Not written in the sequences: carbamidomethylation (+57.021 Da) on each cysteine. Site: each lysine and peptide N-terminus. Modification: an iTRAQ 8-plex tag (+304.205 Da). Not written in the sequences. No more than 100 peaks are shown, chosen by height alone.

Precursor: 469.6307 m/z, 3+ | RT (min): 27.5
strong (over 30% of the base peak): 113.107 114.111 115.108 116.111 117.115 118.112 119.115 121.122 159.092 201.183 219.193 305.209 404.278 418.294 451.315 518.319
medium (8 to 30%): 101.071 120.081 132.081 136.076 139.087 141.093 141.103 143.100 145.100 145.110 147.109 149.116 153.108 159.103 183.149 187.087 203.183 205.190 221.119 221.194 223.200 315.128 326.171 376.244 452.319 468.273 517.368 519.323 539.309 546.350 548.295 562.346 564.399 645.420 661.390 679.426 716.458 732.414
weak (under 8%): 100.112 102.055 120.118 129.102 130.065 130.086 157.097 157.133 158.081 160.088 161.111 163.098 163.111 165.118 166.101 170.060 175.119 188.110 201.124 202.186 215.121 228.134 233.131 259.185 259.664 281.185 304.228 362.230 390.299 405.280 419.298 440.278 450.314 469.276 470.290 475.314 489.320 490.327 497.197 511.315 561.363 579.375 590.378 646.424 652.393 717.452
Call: VNPLDLK (prob. 0.95)
Formula: C50[13C]14H111N15[15N]2O17
Precursor error: -3.7 ppm
Matched intensity: 44%
Bonds covered: 5 of 6
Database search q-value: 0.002
Source protein: Cysteine desulfurase (MAE_14830, B0JUB7)
Position in protein: 126-132
Species: Microcystis aeruginosa
Precursor neutral mass: 1405.870 Da
Assignments: 113.107 -> tag reporter | 114.111 -> tag reporter | 115.108 -> tag reporter | 116.111 -> tag reporter | 117.115 -> tag reporter | 118.112 -> tag reporter | 119.115 -> tag reporter | 120.118 -> tag reporter | 121.122 -> tag reporter | 305.209 -> tag ion | 404.278 -> b1 | 405.280 -> b1 iso1 | 451.315 -> y1 | 452.319 -> y1 iso1 | 490.327 -> a2 | 518.319 -> b2 | 519.323 -> b2 iso1 | 564.399 -> y2 | 679.426 -> y3

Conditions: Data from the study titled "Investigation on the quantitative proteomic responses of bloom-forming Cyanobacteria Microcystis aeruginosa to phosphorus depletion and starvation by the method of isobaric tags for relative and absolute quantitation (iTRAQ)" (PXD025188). The sample under study is from Microcystis aeruginosa. Conditions of this sample: strain: FACHB-905; material: cells; medium: BG-11 with varied phosphorus; time: 7 days; mixed conditions: phosphorus 5.4 mg/L (2 replicates), 0.054 mg/L (3 replicates), 0 mg/L (3 replicates); fraction: SCX fraction 7. Peptides were produced with trypsin as the protease. Mass spectrometer Q Exactive HF, fragmentation HCD.